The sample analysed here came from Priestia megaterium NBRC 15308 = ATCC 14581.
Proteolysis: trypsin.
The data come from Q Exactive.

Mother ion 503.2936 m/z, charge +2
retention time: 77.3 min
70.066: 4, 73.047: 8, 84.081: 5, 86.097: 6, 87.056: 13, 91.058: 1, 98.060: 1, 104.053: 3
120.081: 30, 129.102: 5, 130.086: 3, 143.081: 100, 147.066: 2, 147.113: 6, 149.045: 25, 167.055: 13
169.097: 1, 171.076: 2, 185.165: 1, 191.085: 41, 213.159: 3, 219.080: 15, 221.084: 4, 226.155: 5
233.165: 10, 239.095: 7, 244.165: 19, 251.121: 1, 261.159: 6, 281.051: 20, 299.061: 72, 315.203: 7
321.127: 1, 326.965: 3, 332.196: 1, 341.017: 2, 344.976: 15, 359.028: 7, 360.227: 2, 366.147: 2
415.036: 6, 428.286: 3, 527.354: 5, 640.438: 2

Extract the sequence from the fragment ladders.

The 2+ precursor at m/z 503.2936 corresponds to a neutral mass of 1004.573 Da.

In the y series, reading runs from the C-terminus and begins at water plus a proton (19.018):
y1 147.113: +128.095 = K
y2 244.165: +97.052 = P
y3 315.203: +71.038 = A
y4 428.286: +113.083 = L/I
y5 527.354: +99.068 = V
y6 640.438: +113.084 = L/I
What is left from the last y ion to MH+: 365.14 = residues left unassigned

b fragments, read from the N-terminus, starting with one proton (1.007):
b2 219.080: +218.073 = a gap consistent with A + M(+15.99), or M + S
b3 366.147: +147.067 = F

Result: <gap 218.073>FLVLAPK, incomplete where a mass is shown. Mass does not tell L from I, so L stands for either.

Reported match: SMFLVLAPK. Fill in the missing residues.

218.073 Da is SM, whose residues add up to 218.073.
Calculated mass 1004.573 Da; observed 1004.573 Da.

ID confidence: firm
Assignments: 191.085: a2, 120.081: immonium F, 244.165: y2, 219.080: b2, 315.203: y3, 86.097: immonium L/I, 147.113: y1, 226.155: y2-H2O, 527.354: y5, 129.102: y1-H2O, 84.081: immonium K-NH3, 70.066: immonium P, 428.286: y4, 130.086: y1-NH3, 104.053: immonium M, 640.438: y6, 366.147: b3, 360.227: int. FLV